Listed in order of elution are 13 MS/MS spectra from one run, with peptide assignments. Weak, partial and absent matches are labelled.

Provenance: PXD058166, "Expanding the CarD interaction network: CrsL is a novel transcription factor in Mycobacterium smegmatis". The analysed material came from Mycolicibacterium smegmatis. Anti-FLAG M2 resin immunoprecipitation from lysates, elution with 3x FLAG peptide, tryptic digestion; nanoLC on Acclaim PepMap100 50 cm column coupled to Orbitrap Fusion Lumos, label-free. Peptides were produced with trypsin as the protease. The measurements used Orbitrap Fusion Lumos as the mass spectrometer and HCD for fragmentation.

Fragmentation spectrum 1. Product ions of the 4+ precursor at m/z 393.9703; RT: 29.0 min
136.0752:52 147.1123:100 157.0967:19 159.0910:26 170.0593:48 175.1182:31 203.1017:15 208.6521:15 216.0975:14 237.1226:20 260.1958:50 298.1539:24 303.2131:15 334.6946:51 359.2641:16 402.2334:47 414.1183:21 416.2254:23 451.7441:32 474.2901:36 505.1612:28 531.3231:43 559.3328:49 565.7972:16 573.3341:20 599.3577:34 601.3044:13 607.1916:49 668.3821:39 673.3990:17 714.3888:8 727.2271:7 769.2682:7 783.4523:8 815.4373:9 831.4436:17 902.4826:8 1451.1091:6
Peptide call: ISQLDLAYHDIKR at M+1
Estimated confidence: 99%
Close rivals: none
Formula: C70H114N20O21; Species: Mycolicibacterium smegmatis
Assignments:
136.0752 52 Y immonium
147.1123 100 n/a
157.0967 19 n/a
159.0910 26 n/a
170.0593 48 n/a
175.1182 31 y1
203.1017 15 n/a
208.6521 15 y3++
216.0975 14 n/a
237.1226 20 n/a
260.1958 50 n/a
298.1539 24 n/a
303.2131 15 y2
334.6946 51 y5++
359.2641 16 n/a
402.2334 47 n/a
414.1183 21 n/a
416.2254 23 y6++
451.7441 32 y7++
474.2901 36 n/a
505.1612 28 n/a
531.3231 43 y4
559.3328 49 n/a
565.7972 16 y9++
573.3341 20 n/a
599.3577 34 n/a
601.3044 13 n/a
607.1916 49 n/a
668.3821 39 y5
673.3990 17 n/a
714.3888 8 n/a
727.2271 7 n/a
769.2682 7 n/a
783.4523 8 n/a
815.4373 9 n/a
831.4436 17 y6
902.4826 8 y7
1451.1091 6 n/a

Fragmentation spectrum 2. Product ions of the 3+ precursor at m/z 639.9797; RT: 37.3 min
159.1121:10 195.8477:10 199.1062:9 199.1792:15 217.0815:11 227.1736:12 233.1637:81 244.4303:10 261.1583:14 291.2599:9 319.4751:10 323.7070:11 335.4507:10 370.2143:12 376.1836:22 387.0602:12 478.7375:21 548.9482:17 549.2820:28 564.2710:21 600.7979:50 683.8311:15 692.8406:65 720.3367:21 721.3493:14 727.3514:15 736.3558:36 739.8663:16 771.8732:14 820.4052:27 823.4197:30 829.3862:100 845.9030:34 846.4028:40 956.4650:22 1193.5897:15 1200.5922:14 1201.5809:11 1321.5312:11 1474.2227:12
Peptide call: FIDASPSPFHVC[+57.0215]ATAAAR
Estimated confidence: 90%
Close rivals: none
Formula: C85H128N24O25S; Precursor mass error: -1.6 ppm; Species: Mycolicibacterium smegmatis; Peptide ends: one end was not made by the enzyme
Assignments:
159.1121 10 n/a
195.8477 10 n/a
199.1062 9 n/a
199.1792 15 n/a
217.0815 11 n/a
227.1736 12 n/a
233.1637 81 a2
244.4303 10 n/a
261.1583 14 b2
291.2599 9 n/a
319.4751 10 n/a
323.7070 11 n/a
335.4507 10 n/a
370.2143 12 n/a
376.1836 22 b3
387.0602 12 n/a
478.7375 21 y9++
548.9482 17 n/a
549.2820 28 n/a
564.2710 21 n/a
600.7979 50 y11++
683.8311 15 y13-H2O++
692.8406 65 y13++
720.3367 21 y7
721.3493 14 n/a
727.3514 15 y14-H2O++
736.3558 36 y14++
739.8663 16 n/a
771.8732 14 y15++
820.4052 27 n/a
823.4197 30 n/a
829.3862 100 y16++
845.9030 34 n/a
846.4028 40 n/a
956.4650 22 y9
1193.5897 15 n/a
1200.5922 14 y11
1201.5809 11 n/a
1321.5312 11 n/a
1474.2227 12 n/a

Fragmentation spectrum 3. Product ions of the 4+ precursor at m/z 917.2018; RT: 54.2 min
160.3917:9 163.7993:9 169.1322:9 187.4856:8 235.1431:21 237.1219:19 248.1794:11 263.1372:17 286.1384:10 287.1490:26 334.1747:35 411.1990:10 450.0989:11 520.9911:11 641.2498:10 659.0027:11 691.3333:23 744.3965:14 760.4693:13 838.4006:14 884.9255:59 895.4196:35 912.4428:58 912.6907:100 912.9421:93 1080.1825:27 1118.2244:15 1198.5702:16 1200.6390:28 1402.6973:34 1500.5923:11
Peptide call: QWLDDLELKESFYTKPVEYAEGKGFGSTEAAR at M+1
Estimated confidence: 60%
Close rivals: other (40%)
Assignments:
160.3917 9 n/a
163.7993 9 n/a
169.1322 9 n/a
187.4856 8 n/a
235.1431 21 n/a
237.1219 19 n/a
248.1794 11 n/a
263.1372 17 n/a
286.1384 10 n/a
287.1490 26 a2
334.1747 35 n/a
411.1990 10 b3-NH3
450.0989 11 n/a
520.9911 11 n/a
641.2498 10 b5-NH3
659.0027 11 n/a
691.3333 23 y7
744.3965 14 n/a
760.4693 13 n/a
838.4006 14 y8
884.9255 59 b14++
895.4196 35 y9
912.4428 58 prec-H2O++++
912.6907 100 prec-NH3++++
912.9421 93 prec-NH3++++ iso1
1080.1825 27 n/a
1118.2244 15 n/a
1198.5702 16 n/a
1200.6390 28 n/a
1402.6973 34 n/a
1500.5923 11 n/a

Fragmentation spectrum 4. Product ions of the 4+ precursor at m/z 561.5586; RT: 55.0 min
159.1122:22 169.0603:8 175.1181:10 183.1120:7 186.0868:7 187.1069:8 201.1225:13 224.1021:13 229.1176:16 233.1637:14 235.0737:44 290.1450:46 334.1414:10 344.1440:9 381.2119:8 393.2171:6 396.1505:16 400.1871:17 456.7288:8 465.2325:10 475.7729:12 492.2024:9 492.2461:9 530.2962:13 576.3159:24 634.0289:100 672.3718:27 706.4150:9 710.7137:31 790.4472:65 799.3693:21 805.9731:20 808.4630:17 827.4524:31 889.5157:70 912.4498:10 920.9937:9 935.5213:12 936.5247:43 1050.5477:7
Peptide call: IDDPILRVPQLAIH[+57.0215]LSDDR
Estimated confidence: 70%
Close rivals: other (30%)
Assignments:
159.1122 22 n/a
169.0603 8 n/a
175.1181 10 y1
183.1120 7 n/a
186.0868 7 n/a
187.1069 8 n/a
201.1225 13 a2
224.1021 13 n/a
229.1176 16 b2
233.1637 14 n/a
235.0737 44 n/a
290.1450 46 y2
334.1414 10 n/a
344.1440 9 b3
381.2119 8 n/a
393.2171 6 n/a
396.1505 16 n/a
400.1871 17 y6++
456.7288 8 y7++
465.2325 10 n/a
475.7729 12 y16++++
492.2024 9 y4
492.2461 9 y8++
530.2962 13 n/a
576.3159 24 n/a
634.0289 100 y16+++
672.3718 27 y17+++
706.4150 9 n/a
710.7137 31 y18+++
790.4472 65 n/a
799.3693 21 y6
805.9731 20 n/a
808.4630 17 n/a
827.4524 31 n/a
889.5157 70 n/a
912.4498 10 y7
920.9937 9 n/a
935.5213 12 n/a
936.5247 43 n/a
1050.5477 7 n/a

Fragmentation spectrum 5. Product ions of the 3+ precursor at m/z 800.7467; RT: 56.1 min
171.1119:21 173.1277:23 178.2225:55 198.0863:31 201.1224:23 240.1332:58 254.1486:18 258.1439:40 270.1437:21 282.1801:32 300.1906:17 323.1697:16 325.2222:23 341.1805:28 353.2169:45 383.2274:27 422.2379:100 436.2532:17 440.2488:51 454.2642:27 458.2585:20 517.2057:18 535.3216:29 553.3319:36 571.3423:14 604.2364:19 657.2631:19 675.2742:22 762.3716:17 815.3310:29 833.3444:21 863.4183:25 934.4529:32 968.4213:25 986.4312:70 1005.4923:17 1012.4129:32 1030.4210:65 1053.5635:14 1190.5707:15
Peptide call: GIRDGLGGIVDGVGQAATSAADSVGR at M+1
Estimated confidence: 90%
Close rivals: none
Formula: C98H167N33O37; Species: Mycolicibacterium smegmatis
Assignments:
171.1119 21 b2
173.1277 23 n/a
178.2225 55 n/a
198.0863 31 n/a
201.1224 23 n/a
240.1332 58 n/a
254.1486 18 n/a
258.1439 40 n/a
270.1437 21 n/a
282.1801 32 n/a
300.1906 17 n/a
323.1697 16 n/a
325.2222 23 n/a
341.1805 28 n/a
353.2169 45 n/a
383.2274 27 n/a
422.2379 100 n/a
436.2532 17 n/a
440.2488 51 n/a
454.2642 27 n/a
458.2585 20 n/a
517.2057 18 n/a
535.3216 29 n/a
553.3319 36 n/a
571.3423 14 n/a
604.2364 19 n/a
657.2631 19 n/a
675.2742 22 n/a
762.3716 17 y8
815.3310 29 n/a
833.3444 21 n/a
863.4183 25 y9
934.4529 32 y10
968.4213 25 n/a
986.4312 70 n/a
1005.4923 17 y11
1012.4129 32 n/a
1030.4210 65 n/a
1053.5635 14 b11
1190.5707 15 y13

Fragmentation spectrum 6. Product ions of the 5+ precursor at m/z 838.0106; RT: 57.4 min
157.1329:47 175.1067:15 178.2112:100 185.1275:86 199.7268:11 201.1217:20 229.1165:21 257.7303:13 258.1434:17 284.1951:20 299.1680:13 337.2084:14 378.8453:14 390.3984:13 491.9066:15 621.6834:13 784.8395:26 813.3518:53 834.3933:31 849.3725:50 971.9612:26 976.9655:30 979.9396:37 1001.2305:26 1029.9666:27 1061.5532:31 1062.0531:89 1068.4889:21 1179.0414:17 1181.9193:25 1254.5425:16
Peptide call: IAVEDDPDSPHLLADKIQAVVYVAGAENDASFTEDDAKR at M+1
Estimated confidence: 50%
Close rivals: IAVEDDPDSPHLLADKIQAVVYVAGAEN[+0.9840]DASFTEDDAKR (5%); other (45%)
Assignments, assuming the first:
157.1329 47 a2
175.1067 15 n/a
178.2112 100 n/a
185.1275 86 b2
199.7268 11 n/a
201.1217 20 n/a
229.1165 21 n/a
257.7303 13 n/a
258.1434 17 n/a
284.1951 20 b3
299.1680 13 QAV internal
337.2084 14 n/a
378.8453 14 n/a
390.3984 13 n/a
491.9066 15 n/a
621.6834 13 n/a
784.8395 26 y14++
813.3518 53 y15++
834.3933 31 y7
849.3725 50 n/a
971.9612 26 n/a
976.9655 30 n/a
979.9396 37 y18++
1001.2305 26 n/a
1029.9666 27 n/a
1061.5532 31 n/a
1062.0531 89 n/a
1068.4889 21 y9
1179.0414 17 n/a
1181.9193 25 n/a
1254.5425 16 y11

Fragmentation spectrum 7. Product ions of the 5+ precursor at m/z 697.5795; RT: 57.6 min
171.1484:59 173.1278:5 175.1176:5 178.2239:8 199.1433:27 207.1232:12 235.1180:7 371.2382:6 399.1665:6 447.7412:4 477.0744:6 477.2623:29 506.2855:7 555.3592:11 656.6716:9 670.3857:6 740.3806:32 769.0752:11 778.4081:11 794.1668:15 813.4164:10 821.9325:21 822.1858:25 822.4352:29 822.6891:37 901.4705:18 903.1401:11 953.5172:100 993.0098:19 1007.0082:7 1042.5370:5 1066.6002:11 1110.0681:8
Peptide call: VVLSLQHGVLPQSLHFENPSPHIPWDALPVR at M+1
Estimated confidence: 55%
Close rivals: other (45%)
Assignments:
171.1484 59 a2
173.1278 5 n/a
175.1176 5 y1
178.2239 8 n/a
199.1433 27 b2
207.1232 12 PH-CO internal
235.1180 7 PH internal
371.2382 6 y3
399.1665 6 PWD internal
447.7412 4 n/a
477.0744 6 n/a
477.2623 29 y8++
506.2855 7 n/a
555.3592 11 y5
656.6716 9 n/a
670.3857 6 y6
740.3806 32 n/a
769.0752 11 n/a
778.4081 11 n/a
794.1668 15 n/a
813.4164 10 n/a
821.9325 21 n/a
822.1858 25 n/a
822.4352 29 n/a
822.6891 37 n/a
901.4705 18 n/a
903.1401 11 n/a
953.5172 100 y8
993.0098 19 n/a
1007.0082 7 n/a
1042.5370 5 n/a
1066.6002 11 y9
1110.0681 8 n/a

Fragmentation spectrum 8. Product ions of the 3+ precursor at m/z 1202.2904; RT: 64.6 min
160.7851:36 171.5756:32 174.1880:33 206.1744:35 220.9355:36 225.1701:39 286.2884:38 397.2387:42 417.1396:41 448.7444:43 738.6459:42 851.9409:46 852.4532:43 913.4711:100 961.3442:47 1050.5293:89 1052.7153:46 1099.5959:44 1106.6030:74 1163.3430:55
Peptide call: DM[+15.9949]ATTVMGQQISLPVIISPTGVQAVHPDGEVAVAR at M+1
Estimated confidence: 35%
Close rivals: DMATTVM[+15.9949]GQQISLPVIISPTGVQAVHPDGEVAVAR at M+1 (20%); other (45%)
Assignments, assuming the first:
160.7851 36 n/a
171.5756 32 n/a
174.1880 33 n/a
206.1744 35 n/a
220.9355 36 n/a
225.1701 39 n/a
286.2884 38 n/a
397.2387 42 n/a
417.1396 41 b4-H2O
448.7444 43 n/a
738.6459 42 n/a
851.9409 46 y17++
852.4532 43 n/a
913.4711 100 y9
961.3442 47 n/a
1050.5293 89 y10
1052.7153 46 n/a
1099.5959 44 n/a
1106.6030 74 y22++
1163.3430 55 n/a

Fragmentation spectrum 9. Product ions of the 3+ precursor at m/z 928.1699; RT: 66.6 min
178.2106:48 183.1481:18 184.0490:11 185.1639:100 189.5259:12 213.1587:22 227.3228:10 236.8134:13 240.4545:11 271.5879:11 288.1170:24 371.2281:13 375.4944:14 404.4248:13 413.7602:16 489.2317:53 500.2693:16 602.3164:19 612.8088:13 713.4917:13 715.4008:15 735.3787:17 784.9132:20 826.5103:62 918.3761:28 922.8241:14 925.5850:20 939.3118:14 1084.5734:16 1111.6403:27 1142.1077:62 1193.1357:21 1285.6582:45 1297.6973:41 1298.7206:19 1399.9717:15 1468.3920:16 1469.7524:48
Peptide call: LVGETPIYDIIVGN[+0.9840]GEGEVPLAKLER
Estimated confidence: 90%
Close rivals: none
Formula: C125H204N30O41; Precursor mass error: +2.8 ppm; Species: Mycolicibacterium smegmatis
Assignments:
178.2106 48 n/a
183.1481 18 n/a
184.0490 11 n/a
185.1639 100 a2
189.5259 12 n/a
213.1587 22 b2
227.3228 10 n/a
236.8134 13 n/a
240.4545 11 n/a
271.5879 11 n/a
288.1170 24 GET internal
371.2281 13 KLE internal
375.4944 14 n/a
404.4248 13 n/a
413.7602 16 y7++
489.2317 53 PIYD internal
500.2693 16 b5
602.3164 19 PIYDI internal
612.8088 13 n/a
713.4917 13 n/a
715.4008 15 PIYDII internal
735.3787 17 y14++
784.9132 20 y15++
826.5103 62 y7
918.3761 28 n/a
922.8241 14 n/a
925.5850 20 y8
939.3118 14 n/a
1084.5734 16 y20-H2O++
1111.6403 27 y10
1142.1077 62 y21++
1193.1357 21 n/a
1285.6582 45 y24++
1297.6973 41 y12
1298.7206 19 n/a
1399.9717 15 n/a
1468.3920 16 n/a
1469.7524 48 y14

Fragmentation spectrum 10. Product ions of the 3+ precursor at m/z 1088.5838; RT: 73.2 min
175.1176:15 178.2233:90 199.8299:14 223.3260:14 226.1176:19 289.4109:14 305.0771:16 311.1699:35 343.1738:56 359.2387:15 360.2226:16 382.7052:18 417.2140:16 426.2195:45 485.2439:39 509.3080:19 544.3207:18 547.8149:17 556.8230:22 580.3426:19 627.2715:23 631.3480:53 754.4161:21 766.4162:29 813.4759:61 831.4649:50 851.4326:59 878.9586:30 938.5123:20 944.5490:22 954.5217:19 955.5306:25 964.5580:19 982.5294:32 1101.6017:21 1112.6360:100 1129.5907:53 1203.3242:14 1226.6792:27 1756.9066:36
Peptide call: VWGLPNVVVADAATLPTSGSTNPALTVSANALR at M+1
Estimated confidence: 90%
Close rivals: none
Formula: C144H236N40O46
Assignments:
175.1176 15 y1
178.2233 90 n/a
199.8299 14 n/a
223.3260 14 n/a
226.1176 19 n/a
289.4109 14 n/a
305.0771 16 n/a
311.1699 35 PNV internal
343.1738 56 b3
359.2387 15 y3
360.2226 16 n/a
382.7052 18 n/a
417.2140 16 n/a
426.2195 45 n/a
485.2439 39 n/a
509.3080 19 PNVVV internal
544.3207 18 y5
547.8149 17 y11-H2O++
556.8230 22 y11++
580.3426 19 PNVVVA internal
627.2715 23 n/a
631.3480 53 y6
754.4161 21 n/a
766.4162 29 b7
813.4759 61 n/a
831.4649 50 y8
851.4326 59 n/a
878.9586 30 y18++
938.5123 20 n/a
944.5490 22 y9
954.5217 19 n/a
955.5306 25 n/a
964.5580 19 b9
982.5294 32 n/a
1101.6017 21 n/a
1112.6360 100 y11
1129.5907 53 n/a
1203.3242 14 n/a
1226.6792 27 y12
1756.9066 36 y18

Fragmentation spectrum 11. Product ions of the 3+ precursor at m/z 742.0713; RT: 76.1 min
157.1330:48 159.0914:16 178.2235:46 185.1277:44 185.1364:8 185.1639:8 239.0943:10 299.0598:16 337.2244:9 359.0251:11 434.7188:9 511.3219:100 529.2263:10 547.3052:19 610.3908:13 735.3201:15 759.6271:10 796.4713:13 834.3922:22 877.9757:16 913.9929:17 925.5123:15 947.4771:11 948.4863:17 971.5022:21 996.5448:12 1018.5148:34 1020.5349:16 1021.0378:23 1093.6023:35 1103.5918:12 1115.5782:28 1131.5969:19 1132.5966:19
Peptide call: ALVDAGADVIALPAEWVPGPLK with a sodium ion in place of a proton (+21.982 Da); the site is not settled
Estimated confidence: 90%
Close rivals: none
Species: Mycolicibacterium smegmatis
Assignments:
157.1330 48 a2
159.0914 16 W immonium
178.2235 46 n/a
185.1277 44 b2
185.1364 8 n/a
185.1639 8 n/a
239.0943 10 n/a
299.0598 16 n/a
337.2244 9 n/a
359.0251 11 n/a
434.7188 9 n/a
511.3219 100 y5
529.2263 10 n/a
547.3052 19 y10++
610.3908 13 y6
735.3201 15 b8
759.6271 10 n/a
796.4713 13 y7
834.3922 22 b9
877.9757 16 y17++
913.9929 17 n/a
925.5123 15 y8
947.4771 11 b10
948.4863 17 n/a
971.5022 21 n/a
996.5448 12 y9
1018.5148 34 b11
1020.5349 16 y20++
1021.0378 23 y20++ iso1
1093.6023 35 y10
1103.5918 12 n/a
1115.5782 28 n/a
1131.5969 19 b12
1132.5966 19 b12 iso1

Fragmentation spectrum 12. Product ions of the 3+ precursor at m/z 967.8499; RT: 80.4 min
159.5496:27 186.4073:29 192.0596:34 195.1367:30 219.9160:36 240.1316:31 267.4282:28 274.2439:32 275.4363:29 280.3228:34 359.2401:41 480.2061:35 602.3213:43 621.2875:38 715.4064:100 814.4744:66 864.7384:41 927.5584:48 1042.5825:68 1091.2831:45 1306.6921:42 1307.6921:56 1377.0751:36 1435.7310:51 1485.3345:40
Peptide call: IGDGPLDIEALEKLETYDLVINEALR at M+2
Estimated confidence: 90%
Close rivals: none
Formula: C129H211N31O44; Species: Mycolicibacterium smegmatis
Assignments:
159.5496 27 n/a
186.4073 29 n/a
192.0596 34 n/a
195.1367 30 n/a
219.9160 36 n/a
240.1316 31 n/a
267.4282 28 n/a
274.2439 32 n/a
275.4363 29 n/a
280.3228 34 n/a
359.2401 41 y3
480.2061 35 n/a
602.3213 43 y5
621.2875 38 n/a
715.4064 100 y6
814.4744 66 y7
864.7384 41 n/a
927.5584 48 y8
1042.5825 68 y9
1091.2831 45 n/a
1306.6921 42 y11
1307.6921 56 y23++
1377.0751 36 n/a
1435.7310 51 y12
1485.3345 40 n/a

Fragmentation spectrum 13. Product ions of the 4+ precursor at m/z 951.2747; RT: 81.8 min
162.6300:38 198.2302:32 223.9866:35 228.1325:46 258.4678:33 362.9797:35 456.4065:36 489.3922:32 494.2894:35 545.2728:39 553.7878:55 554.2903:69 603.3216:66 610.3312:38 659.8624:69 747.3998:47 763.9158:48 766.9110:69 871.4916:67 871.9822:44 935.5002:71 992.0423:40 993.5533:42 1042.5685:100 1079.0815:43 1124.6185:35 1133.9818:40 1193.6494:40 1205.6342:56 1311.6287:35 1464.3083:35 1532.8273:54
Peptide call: NLVGAFHQPAAVLVDLATLETLPRNEIVAGMAEIVK at M+2
Estimated confidence: 90%
Close rivals: none
Formula: C171H283N45O50S; Species: Mycolicibacterium smegmatis
Assignments:
162.6300 38 n/a
198.2302 32 n/a
223.9866 35 n/a
228.1325 46 b2
258.4678 33 n/a
362.9797 35 n/a
456.4065 36 n/a
489.3922 32 n/a
494.2894 35 n/a
545.2728 39 b11-NH3++
553.7878 55 b11++
554.2903 69 b11++ iso1
603.3216 66 b12++
610.3312 38 n/a
659.8624 69 b13++
747.3998 47 y7
763.9158 48 y14++
766.9110 69 b15++
871.4916 67 n/a
871.9822 44 n/a
935.5002 71 y17++
992.0423 40 y18++
993.5533 42 n/a
1042.5685 100 y19++
1079.0815 43 n/a
1124.6185 35 n/a
1133.9818 40 n/a
1193.6494 40 n/a
1205.6342 56 b12
1311.6287 35 n/a
1464.3083 35 n/a
1532.8273 54 n/a